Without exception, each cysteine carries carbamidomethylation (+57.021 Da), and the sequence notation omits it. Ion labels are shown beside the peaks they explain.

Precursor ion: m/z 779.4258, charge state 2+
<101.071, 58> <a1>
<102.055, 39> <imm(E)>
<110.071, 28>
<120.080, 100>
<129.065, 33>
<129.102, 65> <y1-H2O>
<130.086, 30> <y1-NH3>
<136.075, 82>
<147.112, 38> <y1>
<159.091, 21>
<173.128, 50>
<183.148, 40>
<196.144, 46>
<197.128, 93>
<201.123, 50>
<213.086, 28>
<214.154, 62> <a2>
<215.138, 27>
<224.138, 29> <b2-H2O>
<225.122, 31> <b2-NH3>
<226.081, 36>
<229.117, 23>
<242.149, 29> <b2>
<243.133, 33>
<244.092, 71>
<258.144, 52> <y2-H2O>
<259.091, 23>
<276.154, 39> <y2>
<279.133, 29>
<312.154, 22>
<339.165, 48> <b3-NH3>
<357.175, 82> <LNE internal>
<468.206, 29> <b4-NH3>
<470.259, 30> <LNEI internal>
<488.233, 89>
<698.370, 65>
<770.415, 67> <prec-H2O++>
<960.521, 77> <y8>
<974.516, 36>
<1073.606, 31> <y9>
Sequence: QLNEISLEELLEK [90%]
Chemical formula: C68H116N16O25 | Calculated monoisotopic mass: 1556.8298 Da | Precursor mass error: +4.7 ppm | Cleavages seen: 5 of 12 | Order taken from the database: Q1-L2, N3-E4, S6-L11

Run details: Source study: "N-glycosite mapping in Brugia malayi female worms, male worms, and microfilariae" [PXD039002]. The sample material stems from Brugia malayi. The sample: material: microfilariae; time: microfilariae; treatment: PNGase F deglycosylation in 18O water; extract: total tryptic peptides (no enrichment). Digested with trypsin. MS instrument: Q Exactive | fragmentation: HCD.